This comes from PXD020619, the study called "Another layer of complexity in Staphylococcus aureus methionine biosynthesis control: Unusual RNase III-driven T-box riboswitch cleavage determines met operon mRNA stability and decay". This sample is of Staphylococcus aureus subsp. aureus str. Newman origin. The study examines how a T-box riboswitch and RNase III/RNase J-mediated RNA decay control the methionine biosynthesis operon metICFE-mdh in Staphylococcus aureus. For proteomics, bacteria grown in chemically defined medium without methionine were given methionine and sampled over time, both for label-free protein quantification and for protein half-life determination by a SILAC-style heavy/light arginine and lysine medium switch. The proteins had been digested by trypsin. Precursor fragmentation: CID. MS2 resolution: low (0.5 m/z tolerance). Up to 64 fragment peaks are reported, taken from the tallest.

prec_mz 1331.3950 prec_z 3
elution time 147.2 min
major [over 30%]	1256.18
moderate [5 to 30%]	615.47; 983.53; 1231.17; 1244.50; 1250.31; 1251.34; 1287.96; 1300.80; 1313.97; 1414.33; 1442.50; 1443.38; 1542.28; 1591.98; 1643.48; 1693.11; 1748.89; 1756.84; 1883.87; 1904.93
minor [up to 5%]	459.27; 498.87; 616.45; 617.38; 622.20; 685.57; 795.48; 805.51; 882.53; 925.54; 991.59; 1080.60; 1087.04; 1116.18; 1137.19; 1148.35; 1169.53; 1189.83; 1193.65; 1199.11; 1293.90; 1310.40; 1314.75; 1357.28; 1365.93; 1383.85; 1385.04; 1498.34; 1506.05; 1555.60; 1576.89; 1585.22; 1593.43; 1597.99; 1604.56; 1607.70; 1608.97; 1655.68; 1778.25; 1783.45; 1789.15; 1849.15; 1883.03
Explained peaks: 1193.65 is y23^2+, 1250.31 is y24^2+, 1506.05 is y29^2+, 1591.98 is y31^2+
Likeliest peptide: NIPGVQVTTAQGLNVLDITNADSLVITEAAAKKVEEVLG as its M+1 isotope
Match confidence: unlikely
Lower-ranked matches: NIPGVQVTTAQGLN(deam)VLDITNADSLVITEAAAKKVEEVLG (unlikely); NIPGVQVTTAQGLNVLDITN(deam)ADSLVITEAAAKKVEEVLG (unlikely)
Precursor neutral mass: 3991.163 Da (M+1 peak)